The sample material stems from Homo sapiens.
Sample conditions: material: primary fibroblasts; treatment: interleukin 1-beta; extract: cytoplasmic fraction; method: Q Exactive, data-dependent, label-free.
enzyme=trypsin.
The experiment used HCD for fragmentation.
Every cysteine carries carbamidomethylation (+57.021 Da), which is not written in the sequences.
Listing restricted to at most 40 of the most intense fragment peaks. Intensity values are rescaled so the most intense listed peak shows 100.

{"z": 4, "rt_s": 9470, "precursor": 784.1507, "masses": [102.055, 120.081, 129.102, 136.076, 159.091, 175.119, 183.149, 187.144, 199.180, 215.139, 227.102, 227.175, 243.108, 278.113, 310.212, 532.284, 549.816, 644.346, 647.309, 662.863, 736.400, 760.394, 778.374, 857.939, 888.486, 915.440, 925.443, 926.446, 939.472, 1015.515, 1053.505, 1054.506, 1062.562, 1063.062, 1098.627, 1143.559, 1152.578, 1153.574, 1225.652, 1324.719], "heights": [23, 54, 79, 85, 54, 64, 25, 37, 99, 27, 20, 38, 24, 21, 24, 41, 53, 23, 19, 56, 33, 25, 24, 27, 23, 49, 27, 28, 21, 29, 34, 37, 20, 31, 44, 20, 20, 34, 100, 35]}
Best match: N(deam)ALKQETEVELYNEFPEPIKLDKNDR (0.55); else NALKQ(deam)ETEVELYNEFPEPIKLDKNDR (0.30)
Localization is not certain.
Source protein: Ras-related protein Rab-7a (RAB7A, P51149)
Position in protein: 172-197
What each peak is for the first candidate: 136.08 [Y immonium], 175.12 [y(1)], 662.86 [y(11)(2+)], 120.08 [F immonium], 549.82 [y(9)(2+)], 915.44 [b(8)], 1098.63 [y(9)], 532.28 [y(4)], 1324.72 [y(11)], 736.40 [y(12)(2+)], 857.94 [y(14)(2+)], 760.39 [y(6)], 888.49 [y(7)], 102.06 [E immonium], 939.47 [y(15)(2+)], 278.11 [int YN], 227.10 [int PE], 1143.56 [b(10)], 647.31 [y(5)]